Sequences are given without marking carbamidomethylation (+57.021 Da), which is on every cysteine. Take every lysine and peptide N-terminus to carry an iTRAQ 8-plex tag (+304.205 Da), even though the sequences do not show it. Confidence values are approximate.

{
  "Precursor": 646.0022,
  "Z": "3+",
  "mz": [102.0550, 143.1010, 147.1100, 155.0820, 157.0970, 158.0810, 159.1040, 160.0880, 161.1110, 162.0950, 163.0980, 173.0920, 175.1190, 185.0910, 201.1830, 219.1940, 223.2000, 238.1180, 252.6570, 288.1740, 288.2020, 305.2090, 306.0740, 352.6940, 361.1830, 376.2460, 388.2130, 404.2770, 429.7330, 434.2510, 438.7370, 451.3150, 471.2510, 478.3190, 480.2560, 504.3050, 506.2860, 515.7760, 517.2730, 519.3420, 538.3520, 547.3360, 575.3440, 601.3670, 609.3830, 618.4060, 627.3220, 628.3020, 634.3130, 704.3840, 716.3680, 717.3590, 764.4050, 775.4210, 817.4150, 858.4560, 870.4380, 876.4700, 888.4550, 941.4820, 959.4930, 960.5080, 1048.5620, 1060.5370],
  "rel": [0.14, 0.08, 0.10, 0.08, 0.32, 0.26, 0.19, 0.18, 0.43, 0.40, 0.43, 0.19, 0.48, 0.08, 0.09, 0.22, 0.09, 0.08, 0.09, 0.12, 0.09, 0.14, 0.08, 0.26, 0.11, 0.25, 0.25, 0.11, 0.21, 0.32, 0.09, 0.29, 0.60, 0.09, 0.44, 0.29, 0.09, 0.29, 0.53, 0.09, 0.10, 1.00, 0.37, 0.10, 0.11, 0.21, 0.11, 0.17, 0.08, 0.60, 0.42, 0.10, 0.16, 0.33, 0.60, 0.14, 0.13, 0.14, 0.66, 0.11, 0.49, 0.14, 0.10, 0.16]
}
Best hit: AQAEATTAATAQGVADR, probability 0.99
Modified residues: only the fixed ones
Chemical formula: C72[13C]7H134N25[15N]O30
Theoretical neutral mass: 1934.9964 Da
Intensity explained: 53%
Backbone bonds with an ion: 13 of 16
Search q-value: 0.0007
From protein: 60S ribosomal protein L7 (PTTT1_LOCUS23247, A0A8J9T5X0)
Protein positions: 20-36
Neutral mass: 1934.985 Da
Stretches of unproven order: A11-Q12, G13-V14, A15-D16
Peak assignments: 102.0550 E immonium, 155.0820 internal AT-H2O, 157.0970 internal GV, 173.0920 internal AT, 175.1190 y1, 361.1830 y3, 376.2460 b1, 471.2510 y10-H2O^2, 480.2560 y10^2, 504.3050 b2, 517.2730 y5, 575.3440 b3, 627.3220 y6-H2O, 628.3020 y6-NH3, 704.3840 b4, 716.3680 y7, 775.4210 b5, 817.4150 y8, 858.4560 b6-H2O, 870.4380 y9-H2O, 876.4700 b6, 888.4550 y9, 941.4820 y10-H2O, 959.4930 y10, 960.5080 b7-NH3, 1048.5620 b8, 1060.5370 y11

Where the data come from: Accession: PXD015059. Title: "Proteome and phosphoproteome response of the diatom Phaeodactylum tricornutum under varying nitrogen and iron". organism=Phaeodactylum tricornutum. Recorded for this sample: material: cells. enzyme=trypsin. Spectrometer: LTQ Orbitrap Velos.